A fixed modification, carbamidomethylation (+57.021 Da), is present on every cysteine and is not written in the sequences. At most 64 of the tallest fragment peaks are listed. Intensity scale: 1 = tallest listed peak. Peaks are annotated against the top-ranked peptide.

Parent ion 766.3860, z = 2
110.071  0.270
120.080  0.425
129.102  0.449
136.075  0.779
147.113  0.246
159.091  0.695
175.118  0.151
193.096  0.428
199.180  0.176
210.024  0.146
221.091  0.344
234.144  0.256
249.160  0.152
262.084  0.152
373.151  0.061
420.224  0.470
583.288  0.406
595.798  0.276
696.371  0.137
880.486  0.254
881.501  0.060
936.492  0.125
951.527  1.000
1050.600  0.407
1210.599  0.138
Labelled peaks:
129.102  y(1)-18
136.075  imm Y
147.113  y(1)
159.091  imm W
193.096  a(2)
221.091  b(2)
234.144  y(2)
262.084  internal TC
420.224  y(3)
583.288  y(4)
696.371  y(5)
880.486  y(7)
951.527  y(8)
1050.600  y(9)
Leading candidate: GYTCVALALYWSK
Confidence: confident
Other possibilities: nothing close
Mods: only the fixed ones
Chemical formula: C72H106N16O19S
Error: +2.2 ppm
Intensity explained: 75%
Bond coverage: 9 of 12
Protein's organism: Pseudomonas putida

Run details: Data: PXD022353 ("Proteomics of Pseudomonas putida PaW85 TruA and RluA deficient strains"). Organism of origin: Pseudomonas putida KT2440. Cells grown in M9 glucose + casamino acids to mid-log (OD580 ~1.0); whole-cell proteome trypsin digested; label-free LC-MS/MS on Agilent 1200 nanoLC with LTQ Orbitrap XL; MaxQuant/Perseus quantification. Sample conditions: strain: PaW85 (KT2440 isogenic); material: whole cells; genotype: rluA deletion; medium: M9 glucose + casamino acids; time: mid-log phase. Enzyme used for proteolysis: trypsin. Acquisition instrument: LTQ Orbitrap XL.